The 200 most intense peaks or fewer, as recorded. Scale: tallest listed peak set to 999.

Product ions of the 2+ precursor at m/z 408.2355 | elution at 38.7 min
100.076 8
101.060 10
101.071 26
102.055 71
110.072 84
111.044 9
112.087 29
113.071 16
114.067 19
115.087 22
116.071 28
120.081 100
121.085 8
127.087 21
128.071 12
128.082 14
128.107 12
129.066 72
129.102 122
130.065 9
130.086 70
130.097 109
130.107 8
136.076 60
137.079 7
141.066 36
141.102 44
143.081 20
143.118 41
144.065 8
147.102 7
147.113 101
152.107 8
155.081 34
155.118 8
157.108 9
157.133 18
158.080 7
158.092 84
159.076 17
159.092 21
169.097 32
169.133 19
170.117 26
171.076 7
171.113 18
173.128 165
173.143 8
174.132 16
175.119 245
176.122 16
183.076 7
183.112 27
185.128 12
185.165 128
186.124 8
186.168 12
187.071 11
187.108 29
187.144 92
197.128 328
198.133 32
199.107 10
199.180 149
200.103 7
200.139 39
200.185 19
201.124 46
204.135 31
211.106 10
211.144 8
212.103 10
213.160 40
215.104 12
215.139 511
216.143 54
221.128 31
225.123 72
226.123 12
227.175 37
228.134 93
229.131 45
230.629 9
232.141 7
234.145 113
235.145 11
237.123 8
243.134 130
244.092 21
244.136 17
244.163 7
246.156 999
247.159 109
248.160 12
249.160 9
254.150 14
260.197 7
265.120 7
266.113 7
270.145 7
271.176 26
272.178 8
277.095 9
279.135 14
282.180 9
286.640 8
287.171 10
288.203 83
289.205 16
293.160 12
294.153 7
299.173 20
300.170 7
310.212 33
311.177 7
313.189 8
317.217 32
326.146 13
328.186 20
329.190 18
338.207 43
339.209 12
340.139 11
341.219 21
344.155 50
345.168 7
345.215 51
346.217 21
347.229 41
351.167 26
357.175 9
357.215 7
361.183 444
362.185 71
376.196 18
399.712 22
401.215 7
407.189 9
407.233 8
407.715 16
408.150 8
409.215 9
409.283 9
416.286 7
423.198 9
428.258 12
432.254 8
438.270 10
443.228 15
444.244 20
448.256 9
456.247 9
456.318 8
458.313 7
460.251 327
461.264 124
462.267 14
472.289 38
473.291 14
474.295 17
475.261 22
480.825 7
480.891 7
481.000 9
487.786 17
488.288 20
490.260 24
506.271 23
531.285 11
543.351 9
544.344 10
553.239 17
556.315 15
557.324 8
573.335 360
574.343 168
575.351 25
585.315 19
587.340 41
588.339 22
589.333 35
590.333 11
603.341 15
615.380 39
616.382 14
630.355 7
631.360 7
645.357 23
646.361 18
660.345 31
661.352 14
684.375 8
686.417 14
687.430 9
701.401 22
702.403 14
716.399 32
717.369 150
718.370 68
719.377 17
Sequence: ELLVDAR
Match confidence: 99%
Modifications: none
Chemical formula: C35H62N10O12
Calculated mass: 814.4549 Da
Matched intensity: 51%
Protein's organism: Drosophila melanogaster
Peak assignments: {"102.055": "a1+", "112.087": "Imm-R-NH3", "157.108": "y1-H2O+", "158.092": "y1-NH3+", "159.076": "internal DA-CO", "175.119": "y1+", "176.122": "y1+ 13C", "185.165": "internal LV-CO", "186.168": "internal LV-CO 13C", "187.071": "internal DA", "187.108": "internal VD-CO", "199.180": "internal LL-CO", "200.185": "internal LL-CO 13C", "213.160": "internal LV", "215.104": "internal VD", "215.139": "a2+", "216.143": "a2+ 13C", "225.123": "b2-H2O+", "227.175": "internal LL", "229.131": "y2-NH3+", "230.629": "y4++", "243.134": "b2+", "244.136": "b2+ 13C", "246.156": "y2+", "247.159": "y2+ 13C", "248.160": "y2+ 13C2", "287.171": "y5++", "328.186": "internal LVD", "338.207": "b3-H2O+", "339.209": "b3-H2O+ 13C", "344.155": "y3-NH3+", "361.183": "y3+", "362.185": "y3+ 13C", "443.228": "y4-NH3+", "460.251": "y4+", "573.335": "y5+", "574.343": "y5+ 13C", "575.351": "y5+ 13C2", "686.417": "y6+"}

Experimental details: organism=Drosophila melanogaster. Digestion of the proteins employed trypsin. The peptide ions were fragmented by HCD; the mass spectrometer was Q Exactive.